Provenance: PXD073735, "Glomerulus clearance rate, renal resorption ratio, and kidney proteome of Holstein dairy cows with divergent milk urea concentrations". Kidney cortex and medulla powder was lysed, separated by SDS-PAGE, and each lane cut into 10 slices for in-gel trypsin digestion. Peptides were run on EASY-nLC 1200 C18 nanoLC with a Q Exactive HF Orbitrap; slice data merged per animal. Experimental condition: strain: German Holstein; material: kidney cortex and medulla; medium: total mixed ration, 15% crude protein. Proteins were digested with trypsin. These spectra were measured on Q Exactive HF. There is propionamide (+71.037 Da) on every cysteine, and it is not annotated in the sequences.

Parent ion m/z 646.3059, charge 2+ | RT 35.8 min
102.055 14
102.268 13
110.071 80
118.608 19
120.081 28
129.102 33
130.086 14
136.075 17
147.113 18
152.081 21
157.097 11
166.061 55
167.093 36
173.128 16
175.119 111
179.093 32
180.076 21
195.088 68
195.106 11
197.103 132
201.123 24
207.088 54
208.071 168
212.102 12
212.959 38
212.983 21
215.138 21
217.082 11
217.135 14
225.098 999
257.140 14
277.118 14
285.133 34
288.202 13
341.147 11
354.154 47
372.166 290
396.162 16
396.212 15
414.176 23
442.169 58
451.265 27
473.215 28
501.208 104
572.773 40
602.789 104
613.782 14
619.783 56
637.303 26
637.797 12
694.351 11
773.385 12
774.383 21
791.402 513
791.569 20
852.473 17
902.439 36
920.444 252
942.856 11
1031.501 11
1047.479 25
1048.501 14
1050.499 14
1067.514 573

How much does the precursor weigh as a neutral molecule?
Neutral mass: 1290.597 Da; formula: (m/z − 1.00728) × 2.

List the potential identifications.
SHFEPNEYIR
Estimated confidence: secure
Not ruled out: none

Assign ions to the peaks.
E immonium	102.055
H immonium	110.071
F immonium	120.081
Y immonium	136.075
y1	175.119
a2	197.103
b2-H2O	207.088
internal PN	212.102
b2	225.098
internal HF-CO	257.140
internal FE	277.118
internal HF	285.133
y2	288.202
internal EPN	341.147
b3-H2O	354.154
b3	372.166
internal HFE	414.176
y3	451.265
a4	473.215
b4	501.208
y9^2	602.789
precursor-H2O^2	637.303
precursor-NH3^2	637.797
y5	694.351
y6-H2O	773.385
y6-NH3	774.383
y6	791.402
y7-H2O	902.439
y7	920.444
y8	1067.514

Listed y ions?
y1, y2, y3, y5, y6, y7, y8 and y9.

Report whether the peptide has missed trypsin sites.
No, none.

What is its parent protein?
Aconitate hydratase, mitochondrial (ACO2, P20004), residues 35 to 44.

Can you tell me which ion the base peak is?
The signal at m/z 225.098 is annotated b2: the first 2 residues (SH), charge 1+.